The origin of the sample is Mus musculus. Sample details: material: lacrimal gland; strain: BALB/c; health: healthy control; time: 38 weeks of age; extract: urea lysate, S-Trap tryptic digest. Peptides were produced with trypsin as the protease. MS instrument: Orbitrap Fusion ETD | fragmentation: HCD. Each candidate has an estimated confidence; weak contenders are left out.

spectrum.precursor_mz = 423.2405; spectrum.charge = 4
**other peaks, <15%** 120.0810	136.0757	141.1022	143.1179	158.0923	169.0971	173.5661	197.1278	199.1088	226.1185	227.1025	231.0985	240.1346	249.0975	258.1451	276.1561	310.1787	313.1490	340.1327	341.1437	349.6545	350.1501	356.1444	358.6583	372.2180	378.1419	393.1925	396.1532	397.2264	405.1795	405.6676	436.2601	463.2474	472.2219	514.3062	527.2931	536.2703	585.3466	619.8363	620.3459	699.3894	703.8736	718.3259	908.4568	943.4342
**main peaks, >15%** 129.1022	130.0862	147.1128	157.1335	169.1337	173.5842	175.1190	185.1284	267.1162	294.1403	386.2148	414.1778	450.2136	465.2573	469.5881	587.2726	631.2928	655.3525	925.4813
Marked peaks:
925.4813 → y8
175.1190 → y1
386.2148 → y3
655.3525 → y12++
469.5881 → y13+++
185.1284 → b2
157.1335 → a2
226.1185 → int. PAG
158.0923 → y1-NH3
527.2931 → y9++
908.4568 → y8-NH3
703.8736 → y13++
699.3894 → y6
341.1437 → int. PEN
514.3062 → y4
463.2474 → y8++
619.8363 → y11++
620.3459 → b7-NH3
585.3466 → y5
Candidate sequences:
#1 LAVPAGQKPENAKPNR (99%)
Modifications: none | Molecular formula: C73H124N24O22 | Calculated mass: 1688.9322 Da | Precursor error: +0.4 ppm | Backbone bonds with an ion: 11 of 15 | Taxon: Mus musculus | Neutral mass: 1688.933 Da | Stretches of unproven order: L1-A2, G6-Q7, P9-E10, P14-N15